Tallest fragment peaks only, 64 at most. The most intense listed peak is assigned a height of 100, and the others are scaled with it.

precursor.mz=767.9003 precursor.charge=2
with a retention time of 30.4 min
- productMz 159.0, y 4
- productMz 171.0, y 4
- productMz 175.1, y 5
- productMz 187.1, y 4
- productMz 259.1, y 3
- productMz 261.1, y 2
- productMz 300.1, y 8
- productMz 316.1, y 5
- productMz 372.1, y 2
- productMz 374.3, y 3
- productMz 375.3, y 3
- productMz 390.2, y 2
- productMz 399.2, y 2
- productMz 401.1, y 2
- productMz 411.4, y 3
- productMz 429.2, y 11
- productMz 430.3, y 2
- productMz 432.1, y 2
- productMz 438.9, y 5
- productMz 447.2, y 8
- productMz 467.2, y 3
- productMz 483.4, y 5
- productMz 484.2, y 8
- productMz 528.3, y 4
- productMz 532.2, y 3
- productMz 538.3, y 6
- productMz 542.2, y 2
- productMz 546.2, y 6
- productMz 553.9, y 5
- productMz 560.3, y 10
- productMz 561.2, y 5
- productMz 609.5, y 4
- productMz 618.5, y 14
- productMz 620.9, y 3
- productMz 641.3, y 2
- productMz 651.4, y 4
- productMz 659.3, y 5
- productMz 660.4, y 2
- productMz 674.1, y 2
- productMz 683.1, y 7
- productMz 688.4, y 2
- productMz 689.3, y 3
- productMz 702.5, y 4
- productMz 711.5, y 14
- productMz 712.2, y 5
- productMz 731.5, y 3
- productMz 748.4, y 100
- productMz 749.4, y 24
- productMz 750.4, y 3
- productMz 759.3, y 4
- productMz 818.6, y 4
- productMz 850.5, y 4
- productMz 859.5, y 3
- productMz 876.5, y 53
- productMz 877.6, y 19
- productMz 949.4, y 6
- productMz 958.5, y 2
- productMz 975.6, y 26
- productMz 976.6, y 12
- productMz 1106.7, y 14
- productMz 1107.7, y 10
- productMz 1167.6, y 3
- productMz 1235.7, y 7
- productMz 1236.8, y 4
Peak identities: y1 +R at 175.1, y3 +AE at 375.3, y4 +Y at 538.3, y5 +I at 651.4, y6 +P at 748.4, y7 +K at 876.5, y7²⁺ at 438.9, y8 +V at 975.6, y9 +M at 1106.7, y9²⁺ at 553.9, y10 +E at 1235.7, y10²⁺ at 618.5, y12²⁺ +GE at 711.5, b2 +LG at 171.0, b3 +E at 300.1, b4 +E at 429.2, b5 +M at 560.3, b6 +V at 659.3, y7-NH3 at 859.5, y8-NH3 at 958.5, b5-H2O at 542.2, b6-H2O at 641.3, a5 at 532.2, b4 M+1 at 430.3, b6 M+1 at 660.4, y6 M+1 at 749.4, y7 M+1 at 877.6, y8 M+1 at 976.6, y9 M+1 at 1107.7, y10 M+1 at 1236.8
Top hit: LGEEMVKPIYAER 99%
Modifications: none
Formula: C68H111N17O21S
Mass error: -0.0 ppm
Bonds covered: 11 of 12
Observed mass: 1533.786 Da

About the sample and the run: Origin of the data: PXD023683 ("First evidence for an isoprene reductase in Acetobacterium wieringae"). Conditions of this sample: organism: enrichment culture (Acetobacterium wieringae and Comamonas sp.); material: cells; medium: H2/bicarbonate minimal medium; treatment: no isoprene; time: 10 days. Digestion protease: trypsin. Instrument used: Orbitrap Fusion Lumos. Fragmentation used: HCD. Fragment m/z values are accurate only to about 0.5.